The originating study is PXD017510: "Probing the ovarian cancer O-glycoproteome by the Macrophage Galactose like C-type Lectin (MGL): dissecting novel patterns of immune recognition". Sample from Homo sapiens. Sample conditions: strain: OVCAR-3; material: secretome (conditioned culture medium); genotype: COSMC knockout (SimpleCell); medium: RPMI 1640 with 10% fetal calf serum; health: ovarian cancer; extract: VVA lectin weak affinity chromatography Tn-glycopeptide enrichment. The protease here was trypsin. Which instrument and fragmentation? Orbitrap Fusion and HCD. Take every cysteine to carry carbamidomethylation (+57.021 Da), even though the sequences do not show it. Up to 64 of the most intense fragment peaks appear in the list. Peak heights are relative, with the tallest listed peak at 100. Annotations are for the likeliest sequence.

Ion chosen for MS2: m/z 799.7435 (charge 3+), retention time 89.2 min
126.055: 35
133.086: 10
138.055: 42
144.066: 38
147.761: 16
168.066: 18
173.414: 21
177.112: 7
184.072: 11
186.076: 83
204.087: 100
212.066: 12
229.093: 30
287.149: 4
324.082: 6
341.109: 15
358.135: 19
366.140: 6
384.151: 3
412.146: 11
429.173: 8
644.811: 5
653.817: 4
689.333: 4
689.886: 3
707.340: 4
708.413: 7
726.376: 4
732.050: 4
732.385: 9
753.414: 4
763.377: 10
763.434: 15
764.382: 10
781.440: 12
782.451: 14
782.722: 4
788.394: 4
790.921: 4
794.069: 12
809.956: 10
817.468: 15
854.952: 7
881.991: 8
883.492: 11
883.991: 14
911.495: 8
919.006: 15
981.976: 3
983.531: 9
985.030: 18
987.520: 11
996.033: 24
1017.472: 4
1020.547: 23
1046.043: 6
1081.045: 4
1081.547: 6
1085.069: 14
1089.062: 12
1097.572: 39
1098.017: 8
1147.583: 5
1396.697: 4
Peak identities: 229.093 is b2, 1020.547 is y14++, 358.135 is b3, 985.030 is y13++, 341.109 is b3-NH3, 1085.069 is y15++, 212.066 is b2-NH3, 794.069 is precursor-NH3+++, 412.146 is b4-NH3, 911.495 is y12++, 429.173 is b4, 854.952 is y11++, 790.921 is y10++
Hits:
1) NNEAFLQELELKT(hexnac)T(hexnac)RGK, probability 30%